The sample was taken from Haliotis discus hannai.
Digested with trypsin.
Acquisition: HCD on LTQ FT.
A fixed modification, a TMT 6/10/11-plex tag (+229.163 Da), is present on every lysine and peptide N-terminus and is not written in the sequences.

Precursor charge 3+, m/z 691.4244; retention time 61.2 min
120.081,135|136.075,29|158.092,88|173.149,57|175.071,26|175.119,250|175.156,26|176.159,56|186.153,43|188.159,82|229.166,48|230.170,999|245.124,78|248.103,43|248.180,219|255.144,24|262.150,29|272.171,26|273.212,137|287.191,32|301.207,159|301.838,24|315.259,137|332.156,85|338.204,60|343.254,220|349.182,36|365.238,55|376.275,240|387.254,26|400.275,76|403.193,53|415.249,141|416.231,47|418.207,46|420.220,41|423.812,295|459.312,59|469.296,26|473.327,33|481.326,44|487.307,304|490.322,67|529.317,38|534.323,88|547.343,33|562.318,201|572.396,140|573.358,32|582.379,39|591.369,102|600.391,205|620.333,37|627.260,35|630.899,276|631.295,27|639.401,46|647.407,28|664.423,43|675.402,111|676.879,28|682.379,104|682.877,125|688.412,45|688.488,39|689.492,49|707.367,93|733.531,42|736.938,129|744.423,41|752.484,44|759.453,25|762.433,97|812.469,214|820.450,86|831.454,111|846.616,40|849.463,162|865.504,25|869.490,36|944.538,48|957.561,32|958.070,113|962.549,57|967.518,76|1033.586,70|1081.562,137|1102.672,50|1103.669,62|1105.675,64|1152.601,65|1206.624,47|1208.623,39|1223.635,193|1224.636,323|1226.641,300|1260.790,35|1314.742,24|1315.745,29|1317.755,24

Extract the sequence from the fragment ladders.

Since the precursor at m/z 691.4244 has charge 3+, its neutral mass is 2071.251 Da.

The y ions, taken from the C-terminus, build up from water plus a proton (19.018):
y1 376.275: +357.257 = K(+229.16)
y2 733.531: +357.256 = K(+229.16)
y3 846.616: +113.085 = L/I
y? 1260.790: +414.174 = unidentified residues
Difference between MH+ and the last y ion: 811.47 = unidentified residues

b series, N-terminal end first, starting from the mass of a proton (1.007):
b1 343.254: +342.247 = L/I with the terminal +229.16
b2 400.275: +57.021 = G
b3 487.307: +87.032 = S
b4 600.391: +113.084 = L/I
b6 812.469: +212.078 = a mass that would fit D + P
b7 869.490: +57.021 = G
b? 1226.641: +357.151 = unidentified residues
Spacing between the final b ion and MH+ minus water: 827.61 = unidentified residues

Combined: LGSL<212.078>G<357.151>LKK. These steps give only the mass of each gap. Each L may be isoleucine.

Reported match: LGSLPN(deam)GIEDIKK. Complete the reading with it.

The gap of 212.078 is PN(deam), calculated 212.080.
The gap of 357.151 is IED, calculated 357.154.
Its calculated mass is 2071.250 Da, and the precursor gives 2071.251.

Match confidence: 0.99
Assignments: y1 at 376.275, y2 at 733.531, y3 at 846.616, y3++ at 423.812, y4++ at 481.326, y7 at 1260.790, y7++ at 630.899, y8++ at 688.412, y9++ at 736.938, y12++ at 865.504, b1 at 343.254, b2 at 400.275, b3 at 487.307, b4 at 600.391, b6 at 812.469, b7 at 869.490, b10 at 1226.641, b3-H2O at 469.296, b4-H2O at 582.379, b10-H2O at 1208.623, a1 at 315.259, a3 at 459.312, a4 at 572.396, PN(deam)GIED internal at 627.260, whole tag at 230.170